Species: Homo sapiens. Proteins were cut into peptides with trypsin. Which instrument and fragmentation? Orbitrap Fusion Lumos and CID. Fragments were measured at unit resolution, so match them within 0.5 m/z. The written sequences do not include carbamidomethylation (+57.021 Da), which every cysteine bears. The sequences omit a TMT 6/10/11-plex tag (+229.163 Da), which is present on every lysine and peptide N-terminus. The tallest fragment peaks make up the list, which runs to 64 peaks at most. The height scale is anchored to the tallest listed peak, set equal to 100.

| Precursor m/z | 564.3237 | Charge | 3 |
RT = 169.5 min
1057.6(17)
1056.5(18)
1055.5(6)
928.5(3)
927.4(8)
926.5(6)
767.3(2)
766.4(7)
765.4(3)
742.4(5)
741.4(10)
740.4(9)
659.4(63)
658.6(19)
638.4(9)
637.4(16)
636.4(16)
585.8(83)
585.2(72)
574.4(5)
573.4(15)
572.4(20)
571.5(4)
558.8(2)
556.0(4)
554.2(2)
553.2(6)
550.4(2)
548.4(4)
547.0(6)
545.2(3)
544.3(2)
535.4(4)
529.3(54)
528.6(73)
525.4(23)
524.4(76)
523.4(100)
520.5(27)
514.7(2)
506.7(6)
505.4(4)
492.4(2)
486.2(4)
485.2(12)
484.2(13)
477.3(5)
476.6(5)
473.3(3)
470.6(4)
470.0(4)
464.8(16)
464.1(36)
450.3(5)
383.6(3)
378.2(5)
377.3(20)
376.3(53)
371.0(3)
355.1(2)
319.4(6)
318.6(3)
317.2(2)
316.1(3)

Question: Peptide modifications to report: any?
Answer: None to report.

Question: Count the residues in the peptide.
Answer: 10 residues.

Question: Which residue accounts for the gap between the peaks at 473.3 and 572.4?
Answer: The spacing of 99.1 matches valine (V), whose residue mass is 99.1.

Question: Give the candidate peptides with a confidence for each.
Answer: ENVPAWEIFK
Chance of being right: 99%

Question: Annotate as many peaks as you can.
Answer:
376.3: y1
523.4: y2
636.4: y3
765.4: y4
473.3: b2
572.4: b3
740.4: b5
926.5: b6
464.1: b6 2+
1055.5: b7
528.6: b7 2+
585.2: b8 2+
505.4: y2-H2O
544.3: a3
658.6: b9 2+ or y9-NH3 2+

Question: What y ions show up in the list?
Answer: y1, y2, y3 and y4.

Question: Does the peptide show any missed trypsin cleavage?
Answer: Zero missed sites.

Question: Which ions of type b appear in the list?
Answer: b2, b3, b5, b6, b7 and b8.